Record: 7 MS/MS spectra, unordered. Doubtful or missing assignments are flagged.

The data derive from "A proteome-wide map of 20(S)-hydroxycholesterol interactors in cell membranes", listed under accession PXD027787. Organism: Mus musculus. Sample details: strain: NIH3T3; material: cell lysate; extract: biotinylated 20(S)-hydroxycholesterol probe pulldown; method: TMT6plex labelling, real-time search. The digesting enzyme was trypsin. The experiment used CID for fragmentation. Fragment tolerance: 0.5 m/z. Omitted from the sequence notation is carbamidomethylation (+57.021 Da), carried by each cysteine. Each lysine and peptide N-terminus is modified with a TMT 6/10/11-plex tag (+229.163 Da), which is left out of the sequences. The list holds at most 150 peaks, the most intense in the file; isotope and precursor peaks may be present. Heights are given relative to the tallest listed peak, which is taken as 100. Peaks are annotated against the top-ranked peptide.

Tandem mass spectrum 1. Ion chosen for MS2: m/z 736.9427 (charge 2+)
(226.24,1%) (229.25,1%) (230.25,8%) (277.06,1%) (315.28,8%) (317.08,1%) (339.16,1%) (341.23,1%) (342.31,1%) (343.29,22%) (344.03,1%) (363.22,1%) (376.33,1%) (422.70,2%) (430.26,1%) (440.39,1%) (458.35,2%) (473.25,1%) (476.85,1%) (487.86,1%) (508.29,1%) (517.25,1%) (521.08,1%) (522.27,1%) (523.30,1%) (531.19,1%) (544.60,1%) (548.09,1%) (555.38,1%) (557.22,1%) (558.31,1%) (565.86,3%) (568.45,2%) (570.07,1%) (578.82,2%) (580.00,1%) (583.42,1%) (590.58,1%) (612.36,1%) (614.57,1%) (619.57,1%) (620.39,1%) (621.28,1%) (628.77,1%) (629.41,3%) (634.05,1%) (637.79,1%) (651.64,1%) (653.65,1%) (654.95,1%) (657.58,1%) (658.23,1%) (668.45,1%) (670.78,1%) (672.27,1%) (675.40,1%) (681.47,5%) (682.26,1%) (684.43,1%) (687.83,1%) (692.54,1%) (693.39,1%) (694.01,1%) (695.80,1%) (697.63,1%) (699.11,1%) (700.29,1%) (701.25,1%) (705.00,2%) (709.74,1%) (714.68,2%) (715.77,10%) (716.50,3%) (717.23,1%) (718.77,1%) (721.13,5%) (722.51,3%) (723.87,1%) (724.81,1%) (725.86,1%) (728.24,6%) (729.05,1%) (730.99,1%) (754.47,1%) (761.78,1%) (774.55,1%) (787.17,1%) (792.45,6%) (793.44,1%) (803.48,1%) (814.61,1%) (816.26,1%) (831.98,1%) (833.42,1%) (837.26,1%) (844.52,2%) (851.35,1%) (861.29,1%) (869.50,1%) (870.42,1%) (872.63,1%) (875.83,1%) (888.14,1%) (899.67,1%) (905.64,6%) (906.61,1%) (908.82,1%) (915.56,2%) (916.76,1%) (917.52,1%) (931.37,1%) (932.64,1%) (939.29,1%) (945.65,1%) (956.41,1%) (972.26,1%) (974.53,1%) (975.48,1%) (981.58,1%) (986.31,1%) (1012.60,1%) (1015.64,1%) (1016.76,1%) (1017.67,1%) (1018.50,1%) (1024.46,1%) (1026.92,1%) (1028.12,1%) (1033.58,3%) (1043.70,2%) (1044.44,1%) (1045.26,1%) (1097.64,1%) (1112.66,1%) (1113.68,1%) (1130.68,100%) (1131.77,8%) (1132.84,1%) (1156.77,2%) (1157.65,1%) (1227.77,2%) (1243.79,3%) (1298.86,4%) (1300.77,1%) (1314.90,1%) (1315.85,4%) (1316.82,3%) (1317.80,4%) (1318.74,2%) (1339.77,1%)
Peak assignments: [(629.41, "y6"), (792.45, "y7 +Y"), (905.64, "y8 +I"), (1033.58, "y9 +Q"), (1130.68, "y10 +P"), (565.86, "y10^2+"), (343.29, "b1 +L"), (568.45, "b3 +PQ"), (681.47, "b4 +I"), (915.56, "b6 +YA"), (1043.70, "b7 +Q"), (1227.77, "b9 +LA"), (1298.86, "b10 +A"), (315.28, "a1"), (793.44, "y7 isotope"), (906.61, "y8 isotope"), (916.76, "b6 isotope"), (1131.77, "y10 isotope")]
Ranking:
  LPQIYAQLAAR	0.99
Modifications: only the fixed ones | Mass error: -0.4 ppm | Matched intensity: 58% | Cleavages seen: 9 of 10 | Source protein: Solute carrier family 66 member 3 (Slc66a3, Q8C6U2) | Residues: 22-32 | Precursor neutral mass: 1471.871 Da

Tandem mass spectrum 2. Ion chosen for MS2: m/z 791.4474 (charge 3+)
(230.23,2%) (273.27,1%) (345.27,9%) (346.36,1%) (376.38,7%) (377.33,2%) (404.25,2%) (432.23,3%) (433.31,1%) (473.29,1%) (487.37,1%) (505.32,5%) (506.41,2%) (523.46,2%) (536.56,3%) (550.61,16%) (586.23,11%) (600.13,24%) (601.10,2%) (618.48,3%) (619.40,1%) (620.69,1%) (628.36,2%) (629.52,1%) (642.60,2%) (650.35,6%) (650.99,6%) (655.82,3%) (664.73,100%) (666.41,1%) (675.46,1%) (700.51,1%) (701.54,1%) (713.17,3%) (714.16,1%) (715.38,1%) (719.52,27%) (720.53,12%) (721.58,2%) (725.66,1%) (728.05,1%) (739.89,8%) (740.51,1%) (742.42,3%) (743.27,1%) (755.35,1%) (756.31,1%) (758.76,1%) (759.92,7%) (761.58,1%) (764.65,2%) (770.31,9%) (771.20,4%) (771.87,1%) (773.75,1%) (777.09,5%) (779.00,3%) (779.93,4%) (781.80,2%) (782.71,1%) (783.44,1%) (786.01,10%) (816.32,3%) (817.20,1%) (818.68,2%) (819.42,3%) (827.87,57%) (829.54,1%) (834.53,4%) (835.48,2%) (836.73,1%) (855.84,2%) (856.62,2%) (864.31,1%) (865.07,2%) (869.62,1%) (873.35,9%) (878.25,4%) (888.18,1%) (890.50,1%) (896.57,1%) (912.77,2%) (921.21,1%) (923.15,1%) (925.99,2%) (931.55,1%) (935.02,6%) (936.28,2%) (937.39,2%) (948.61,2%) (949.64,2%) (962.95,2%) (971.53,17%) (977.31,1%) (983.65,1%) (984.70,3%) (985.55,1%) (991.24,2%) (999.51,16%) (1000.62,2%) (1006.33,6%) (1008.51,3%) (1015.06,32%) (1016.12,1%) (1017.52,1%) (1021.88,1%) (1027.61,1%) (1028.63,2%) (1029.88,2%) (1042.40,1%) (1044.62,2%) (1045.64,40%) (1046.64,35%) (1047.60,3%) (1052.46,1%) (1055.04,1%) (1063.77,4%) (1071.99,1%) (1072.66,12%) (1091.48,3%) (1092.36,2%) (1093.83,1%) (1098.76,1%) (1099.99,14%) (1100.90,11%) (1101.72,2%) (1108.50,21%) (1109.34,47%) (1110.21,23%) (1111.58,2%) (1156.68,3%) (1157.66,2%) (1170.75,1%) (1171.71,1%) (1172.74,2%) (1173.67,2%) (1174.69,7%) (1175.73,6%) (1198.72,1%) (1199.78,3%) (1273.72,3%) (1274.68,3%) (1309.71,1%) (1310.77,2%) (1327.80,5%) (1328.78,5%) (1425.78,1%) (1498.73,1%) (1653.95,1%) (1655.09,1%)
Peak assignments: [(376.38, "y1 +K"), (505.32, "y2 +E"), (618.48, "y3 +L"), (719.52, "y4 +T"), (834.53, "y5 +D"), (1045.64, "y7 +PN"), (523.46, "y7^2+"), (1174.69, "y8 +E"), (1273.72, "y9 +V"), (873.35, "y11^2+ +NK"), (971.53, "y13^2+ +PV"), (1015.06, "y14^2+ +S"), (345.27, "b1 +D"), (432.23, "b2 +S"), (628.36, "b4 +PV"), (742.42, "b5 +N"), (550.61, "b6^2+ +K"), (600.13, "b7^2+ +V"), (1327.80, "b8 +E"), (664.73, "b8^2+"), (713.17, "b9^2+ +P"), (770.31, "b10^2+ +N"), (827.87, "b11^2+ +D"), (878.25, "b12^2+ +T"), (999.51, "b14^2+ +LE"), (1156.68, "y8-H2O"), (377.33, "y1 isotope"), (433.31, "b2 isotope"), (506.41, "y2 isotope"), (619.40, "y3 isotope"), (629.52, "b4 isotope"), (720.53, "y4 isotope"), (743.27, "b5 isotope"), (835.48, "y5 isotope"), (1175.73, "y8 isotope")]
Ranking:
  DSPVNKVEPNDTLEK	0.99
Modifications: only the fixed ones | Mass error: +0.0 ppm | Matched intensity: 53% | Cleavages seen: 13 of 14 | Source protein: Ceramide synthase 5 (Cers5, Q9D6K9) | Residues: 80-94 | Precursor neutral mass: 2371.320 Da

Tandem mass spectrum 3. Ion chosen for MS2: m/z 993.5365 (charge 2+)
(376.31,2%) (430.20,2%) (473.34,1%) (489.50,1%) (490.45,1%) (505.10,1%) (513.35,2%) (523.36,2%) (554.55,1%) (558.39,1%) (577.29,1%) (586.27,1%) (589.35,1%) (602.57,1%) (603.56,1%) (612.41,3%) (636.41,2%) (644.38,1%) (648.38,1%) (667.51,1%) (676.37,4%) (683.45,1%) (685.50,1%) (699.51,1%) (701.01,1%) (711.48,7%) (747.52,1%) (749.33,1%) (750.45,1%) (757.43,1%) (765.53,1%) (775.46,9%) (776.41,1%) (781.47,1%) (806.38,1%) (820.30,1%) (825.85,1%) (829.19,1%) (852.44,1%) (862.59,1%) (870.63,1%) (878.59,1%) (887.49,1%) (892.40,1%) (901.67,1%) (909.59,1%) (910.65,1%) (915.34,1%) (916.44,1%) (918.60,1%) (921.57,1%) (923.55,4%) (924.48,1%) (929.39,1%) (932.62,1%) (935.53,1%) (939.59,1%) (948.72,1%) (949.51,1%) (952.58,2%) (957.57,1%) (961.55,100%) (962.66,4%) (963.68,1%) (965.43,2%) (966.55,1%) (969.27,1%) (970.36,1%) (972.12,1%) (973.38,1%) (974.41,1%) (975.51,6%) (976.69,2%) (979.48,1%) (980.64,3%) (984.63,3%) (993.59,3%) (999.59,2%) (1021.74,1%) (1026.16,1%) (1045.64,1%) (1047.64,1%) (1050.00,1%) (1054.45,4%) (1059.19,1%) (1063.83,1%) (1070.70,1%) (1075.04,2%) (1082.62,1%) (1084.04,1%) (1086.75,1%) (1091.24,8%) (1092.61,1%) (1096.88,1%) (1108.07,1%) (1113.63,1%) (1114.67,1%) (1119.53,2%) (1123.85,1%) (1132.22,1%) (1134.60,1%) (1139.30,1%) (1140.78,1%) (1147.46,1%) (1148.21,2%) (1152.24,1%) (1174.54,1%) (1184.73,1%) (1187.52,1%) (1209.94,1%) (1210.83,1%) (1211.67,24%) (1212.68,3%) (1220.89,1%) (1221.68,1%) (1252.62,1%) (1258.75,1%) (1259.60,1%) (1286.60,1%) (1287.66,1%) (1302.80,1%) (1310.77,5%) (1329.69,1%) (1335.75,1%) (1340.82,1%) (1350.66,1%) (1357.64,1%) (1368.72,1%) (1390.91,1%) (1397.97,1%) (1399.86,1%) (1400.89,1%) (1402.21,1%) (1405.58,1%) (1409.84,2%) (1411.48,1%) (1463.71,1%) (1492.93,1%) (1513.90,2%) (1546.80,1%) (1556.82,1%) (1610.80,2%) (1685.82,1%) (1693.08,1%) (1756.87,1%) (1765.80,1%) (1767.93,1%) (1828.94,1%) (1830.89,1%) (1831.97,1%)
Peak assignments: [(376.31, "y1 +K"), (636.41, "y3 +LF"), (999.59, "y6 +FSE"), (1211.67, "y8 +PD"), (1310.77, "y9 +V"), (676.37, "b4"), (775.46, "b5 +V"), (984.63, "prec-H2O^2+"), (776.41, "b5 isotope"), (1212.68, "y8 isotope")]
Ranking:
  AEM(+15.99)VVPDFSELFK	0.99
Modifications: oxidation on M3 | Mass error: -0.1 ppm | Matched intensity: 18% | Cleavages seen: 5 of 12 | Precursor neutral mass: 1985.058 Da

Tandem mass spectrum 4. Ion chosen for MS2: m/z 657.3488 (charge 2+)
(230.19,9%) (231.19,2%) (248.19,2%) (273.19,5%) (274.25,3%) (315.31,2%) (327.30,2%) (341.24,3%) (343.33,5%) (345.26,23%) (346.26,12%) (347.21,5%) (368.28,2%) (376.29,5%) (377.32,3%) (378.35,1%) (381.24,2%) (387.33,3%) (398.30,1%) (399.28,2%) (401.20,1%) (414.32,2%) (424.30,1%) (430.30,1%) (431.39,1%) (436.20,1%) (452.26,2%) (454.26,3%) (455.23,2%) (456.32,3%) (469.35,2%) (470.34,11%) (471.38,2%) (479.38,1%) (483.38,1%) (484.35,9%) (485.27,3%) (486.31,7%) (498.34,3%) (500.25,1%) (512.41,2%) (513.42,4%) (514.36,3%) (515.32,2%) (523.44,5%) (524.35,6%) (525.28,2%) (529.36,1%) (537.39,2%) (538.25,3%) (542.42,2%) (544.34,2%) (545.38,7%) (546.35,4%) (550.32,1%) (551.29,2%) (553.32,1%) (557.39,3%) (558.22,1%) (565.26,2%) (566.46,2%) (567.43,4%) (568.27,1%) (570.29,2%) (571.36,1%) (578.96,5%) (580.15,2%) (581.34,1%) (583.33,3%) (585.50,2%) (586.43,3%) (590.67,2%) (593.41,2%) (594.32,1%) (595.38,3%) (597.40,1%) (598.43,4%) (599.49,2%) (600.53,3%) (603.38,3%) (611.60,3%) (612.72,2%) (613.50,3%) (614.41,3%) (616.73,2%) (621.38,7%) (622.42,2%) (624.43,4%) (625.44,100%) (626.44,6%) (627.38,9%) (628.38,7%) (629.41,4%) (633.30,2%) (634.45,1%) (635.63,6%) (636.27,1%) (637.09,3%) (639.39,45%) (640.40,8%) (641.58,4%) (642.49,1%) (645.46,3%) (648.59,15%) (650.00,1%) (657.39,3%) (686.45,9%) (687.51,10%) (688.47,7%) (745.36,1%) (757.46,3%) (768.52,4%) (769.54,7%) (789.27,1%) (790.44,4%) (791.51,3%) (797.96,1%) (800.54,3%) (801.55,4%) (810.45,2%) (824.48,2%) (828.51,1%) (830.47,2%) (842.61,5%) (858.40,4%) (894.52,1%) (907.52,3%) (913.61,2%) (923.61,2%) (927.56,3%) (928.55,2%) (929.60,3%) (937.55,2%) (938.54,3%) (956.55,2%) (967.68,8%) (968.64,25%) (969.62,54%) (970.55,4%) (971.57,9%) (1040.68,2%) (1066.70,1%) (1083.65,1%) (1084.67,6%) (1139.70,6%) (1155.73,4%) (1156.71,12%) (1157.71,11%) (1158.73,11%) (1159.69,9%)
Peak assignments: [(583.33, "y4"), (858.40, "y7 +GMS"), (971.57, "y8 +L"), (343.33, "b1 +L"), (456.32, "b2 +L"), (513.42, "b3 +G"), (1139.70, "b8"), (648.59, "prec-H2O^2+")]
Ranking:
  LLGMSFM(+15.99)NR	0.55
  LLGM(+15.99)SFMNR	0.35
The doubt is over which residue is modified.
Source protein: Leucyl-cystinyl aminopeptidase (Lnpep, Q8C129) | Residues: 76-84 | Precursor neutral mass: 1312.683 Da

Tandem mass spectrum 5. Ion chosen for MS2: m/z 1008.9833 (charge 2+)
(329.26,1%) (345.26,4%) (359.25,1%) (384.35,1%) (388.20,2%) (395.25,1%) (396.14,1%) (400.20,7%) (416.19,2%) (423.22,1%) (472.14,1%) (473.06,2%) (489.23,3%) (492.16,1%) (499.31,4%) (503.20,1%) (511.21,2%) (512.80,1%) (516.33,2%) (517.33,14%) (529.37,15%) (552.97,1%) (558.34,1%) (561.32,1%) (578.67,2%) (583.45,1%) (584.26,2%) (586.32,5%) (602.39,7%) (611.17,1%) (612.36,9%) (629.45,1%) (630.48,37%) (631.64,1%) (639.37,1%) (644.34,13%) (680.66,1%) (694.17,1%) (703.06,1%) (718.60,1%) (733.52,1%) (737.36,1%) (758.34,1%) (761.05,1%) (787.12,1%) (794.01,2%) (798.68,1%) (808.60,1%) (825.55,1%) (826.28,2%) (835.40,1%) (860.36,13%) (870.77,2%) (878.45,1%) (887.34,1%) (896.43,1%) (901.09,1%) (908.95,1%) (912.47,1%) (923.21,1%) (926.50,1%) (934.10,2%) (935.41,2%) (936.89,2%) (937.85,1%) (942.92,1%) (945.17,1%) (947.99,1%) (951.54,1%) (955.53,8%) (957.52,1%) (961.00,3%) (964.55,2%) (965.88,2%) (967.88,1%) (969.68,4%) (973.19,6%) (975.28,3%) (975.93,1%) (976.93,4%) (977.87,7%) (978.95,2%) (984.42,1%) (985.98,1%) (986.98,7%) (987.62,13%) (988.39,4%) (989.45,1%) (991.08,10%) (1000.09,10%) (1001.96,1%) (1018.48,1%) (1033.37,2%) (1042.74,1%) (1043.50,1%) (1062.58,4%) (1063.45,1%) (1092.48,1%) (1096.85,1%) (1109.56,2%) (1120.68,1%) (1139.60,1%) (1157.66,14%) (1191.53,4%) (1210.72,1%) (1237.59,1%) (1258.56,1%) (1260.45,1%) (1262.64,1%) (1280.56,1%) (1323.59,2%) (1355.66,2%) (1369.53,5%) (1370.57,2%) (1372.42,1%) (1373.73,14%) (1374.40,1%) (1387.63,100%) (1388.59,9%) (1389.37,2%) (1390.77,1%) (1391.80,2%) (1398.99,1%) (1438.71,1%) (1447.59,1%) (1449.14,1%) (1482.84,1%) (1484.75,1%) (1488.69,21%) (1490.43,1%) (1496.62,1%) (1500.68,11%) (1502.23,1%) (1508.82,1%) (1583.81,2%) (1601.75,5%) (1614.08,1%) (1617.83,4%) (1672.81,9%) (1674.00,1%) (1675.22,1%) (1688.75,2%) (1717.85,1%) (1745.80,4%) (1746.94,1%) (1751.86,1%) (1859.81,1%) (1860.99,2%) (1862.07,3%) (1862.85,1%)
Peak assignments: [(400.20, "y4"), (529.37, "y5 +E"), (644.34, "y6 +D"), (860.36, "y8 +TD"), (1062.58, "y10 +SD"), (1191.53, "y11 +E"), (1387.63, "y13 +PV"), (1500.68, "y14 +I"), (1601.75, "y15 +T"), (1672.81, "y16 +A"), (345.26, "b1 +D"), (416.19, "b2 +A"), (517.33, "b3 +T"), (630.48, "b4 +I"), (955.53, "b7 +PVE"), (1157.66, "b9 +SD"), (1373.73, "b11 +TD"), (1488.69, "b12 +D"), (1617.83, "b13 +E"), (1745.80, "b15 +GA"), (511.21, "y5-H2O"), (1369.53, "y13-H2O"), (499.31, "b3-H2O"), (612.36, "b4-H2O"), (1355.66, "b11-H2O"), (489.23, "a3"), (602.39, "a4"), (1000.09, "prec-H2O^2+"), (631.64, "b4 isotope"), (1063.45, "y10 isotope"), (1388.59, "y13 isotope"), (1674.00, "y16 isotope"), (1746.94, "b15 isotope")]
Ranking:
  DATIPVESDTDDEGAPR	0.99
Modifications: only the fixed ones | Mass error: +1.7 ppm | Matched intensity: 65% | Cleavages seen: 11 of 16 | Source protein: 60S ribosomal export protein NMD3 (Nmd3, Q99L48) | Residues: 461-477 | Precursor neutral mass: 2015.952 Da

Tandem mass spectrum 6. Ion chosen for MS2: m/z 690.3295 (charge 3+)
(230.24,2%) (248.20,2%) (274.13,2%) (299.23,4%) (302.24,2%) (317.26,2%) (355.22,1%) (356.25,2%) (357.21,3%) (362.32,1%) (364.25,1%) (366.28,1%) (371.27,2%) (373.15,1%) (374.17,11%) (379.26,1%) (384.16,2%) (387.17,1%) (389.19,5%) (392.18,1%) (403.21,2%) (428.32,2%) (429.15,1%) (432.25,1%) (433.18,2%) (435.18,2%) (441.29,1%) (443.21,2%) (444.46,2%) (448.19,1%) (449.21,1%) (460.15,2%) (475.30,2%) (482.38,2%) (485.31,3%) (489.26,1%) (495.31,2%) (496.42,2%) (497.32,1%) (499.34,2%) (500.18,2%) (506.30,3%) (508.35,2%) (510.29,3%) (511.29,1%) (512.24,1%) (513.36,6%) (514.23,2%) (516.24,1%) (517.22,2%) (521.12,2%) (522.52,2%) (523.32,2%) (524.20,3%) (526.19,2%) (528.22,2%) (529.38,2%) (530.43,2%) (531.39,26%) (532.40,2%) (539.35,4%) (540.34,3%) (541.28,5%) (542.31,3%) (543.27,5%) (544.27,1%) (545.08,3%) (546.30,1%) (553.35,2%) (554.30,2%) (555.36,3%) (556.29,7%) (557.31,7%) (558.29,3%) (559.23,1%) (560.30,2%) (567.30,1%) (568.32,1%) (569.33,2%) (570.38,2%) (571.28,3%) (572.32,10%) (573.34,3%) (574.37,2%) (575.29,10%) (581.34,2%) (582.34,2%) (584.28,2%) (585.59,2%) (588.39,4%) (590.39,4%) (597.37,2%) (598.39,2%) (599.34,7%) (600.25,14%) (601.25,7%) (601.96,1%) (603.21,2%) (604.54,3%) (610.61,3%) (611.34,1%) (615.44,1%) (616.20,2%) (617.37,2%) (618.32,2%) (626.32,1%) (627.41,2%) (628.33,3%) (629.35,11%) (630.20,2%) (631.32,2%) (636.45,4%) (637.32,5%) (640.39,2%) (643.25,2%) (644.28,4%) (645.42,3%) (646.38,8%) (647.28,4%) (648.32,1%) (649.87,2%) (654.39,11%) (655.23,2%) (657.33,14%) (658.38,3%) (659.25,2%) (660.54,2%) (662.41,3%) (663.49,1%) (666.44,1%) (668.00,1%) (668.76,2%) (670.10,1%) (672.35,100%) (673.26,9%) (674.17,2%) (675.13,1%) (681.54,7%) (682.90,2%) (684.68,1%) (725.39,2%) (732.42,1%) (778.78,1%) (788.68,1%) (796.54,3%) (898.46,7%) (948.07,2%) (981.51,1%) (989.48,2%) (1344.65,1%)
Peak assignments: [(403.21, "y3 +EVR"), (588.39, "y5 +QG"), (725.39, "y6 +H"), (989.48, "b7"), (672.35, "b11^2+"), (898.46, "b15^2+"), (948.07, "b16^2+ +V"), (575.29, "a3")]
Ranking:
  EEDEEGAVNAAHQGEVR	0.90
Modifications: only the fixed ones | Mass error: +0.3 ppm | Matched intensity: 24% | Cleavages seen: 6 of 16 | Source protein: Versican core protein (Vcan, E9PYH0) | Residues: 1695-1711 | Precursor neutral mass: 2067.967 Da

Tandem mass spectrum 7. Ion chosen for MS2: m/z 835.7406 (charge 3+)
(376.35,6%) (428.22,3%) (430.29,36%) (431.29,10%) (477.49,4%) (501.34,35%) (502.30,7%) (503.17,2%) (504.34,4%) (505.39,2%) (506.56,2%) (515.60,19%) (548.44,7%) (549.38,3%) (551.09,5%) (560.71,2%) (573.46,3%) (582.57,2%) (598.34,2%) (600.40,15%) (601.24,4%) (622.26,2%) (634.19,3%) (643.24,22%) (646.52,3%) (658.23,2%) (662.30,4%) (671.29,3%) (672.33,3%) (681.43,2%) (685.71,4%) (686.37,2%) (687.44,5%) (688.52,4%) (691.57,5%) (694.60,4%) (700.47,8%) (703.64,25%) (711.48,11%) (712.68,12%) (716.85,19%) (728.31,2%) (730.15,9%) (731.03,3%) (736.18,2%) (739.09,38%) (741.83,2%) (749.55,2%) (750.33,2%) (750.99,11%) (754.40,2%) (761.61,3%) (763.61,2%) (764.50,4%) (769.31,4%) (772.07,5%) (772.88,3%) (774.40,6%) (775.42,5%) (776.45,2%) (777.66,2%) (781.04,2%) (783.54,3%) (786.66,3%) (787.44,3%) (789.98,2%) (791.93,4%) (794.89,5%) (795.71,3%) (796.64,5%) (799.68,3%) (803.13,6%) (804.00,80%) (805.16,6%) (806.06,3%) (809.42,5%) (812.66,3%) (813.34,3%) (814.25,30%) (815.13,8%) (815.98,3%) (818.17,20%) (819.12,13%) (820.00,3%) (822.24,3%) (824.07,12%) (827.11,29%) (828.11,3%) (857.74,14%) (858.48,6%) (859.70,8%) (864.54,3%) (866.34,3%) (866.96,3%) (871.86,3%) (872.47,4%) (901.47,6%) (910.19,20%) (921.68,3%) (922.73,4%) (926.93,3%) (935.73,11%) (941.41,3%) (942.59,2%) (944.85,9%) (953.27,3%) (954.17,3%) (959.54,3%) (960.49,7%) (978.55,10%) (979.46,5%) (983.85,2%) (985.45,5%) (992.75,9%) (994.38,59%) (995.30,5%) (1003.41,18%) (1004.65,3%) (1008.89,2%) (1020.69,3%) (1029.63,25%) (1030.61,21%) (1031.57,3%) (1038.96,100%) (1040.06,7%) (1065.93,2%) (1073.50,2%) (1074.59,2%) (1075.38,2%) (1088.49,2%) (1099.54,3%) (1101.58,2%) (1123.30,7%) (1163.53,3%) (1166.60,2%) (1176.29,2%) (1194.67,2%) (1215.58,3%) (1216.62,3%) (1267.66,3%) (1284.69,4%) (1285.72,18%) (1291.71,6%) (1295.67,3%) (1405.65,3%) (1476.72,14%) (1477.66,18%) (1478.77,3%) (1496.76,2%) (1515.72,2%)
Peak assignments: [(430.29, "y4"), (501.34, "y5 +A"), (600.40, "y6 +V"), (687.44, "y7 +S"), (774.40, "y8 +S"), (1029.63, "y11 +PSA"), (515.60, "y11^2+"), (1215.58, "y13 +DA"), (749.55, "b5"), (864.54, "b6 +D"), (978.55, "b7 +N"), (1405.65, "b11"), (703.64, "b11^2+"), (1476.72, "b12 +A"), (739.09, "b12^2+"), (910.19, "b16^2+"), (1003.41, "b18^2+ +SV"), (1038.96, "b19^2+ +A"), (960.49, "b7-H2O"), (730.15, "b12-H2O^2+"), (857.74, "b15-H2O^2+"), (994.38, "b18-H2O^2+"), (431.29, "y4 isotope"), (502.30, "y5 isotope"), (601.24, "y6 isotope"), (979.46, "b7 isotope"), (1030.61, "y11 isotope"), (1216.62, "y13 isotope")]
Ranking:
  VFSGEDNPSQDAPSASSVAPASR	0.90
Modifications: only the fixed ones | Mass error: +0.7 ppm | Matched intensity: 43% | Cleavages seen: 11 of 22 | Source protein: Equilibrative nucleoside transporter 3 (Slc29a3, Q99P65) | Residues: 269-291 | Precursor neutral mass: 2504.200 Da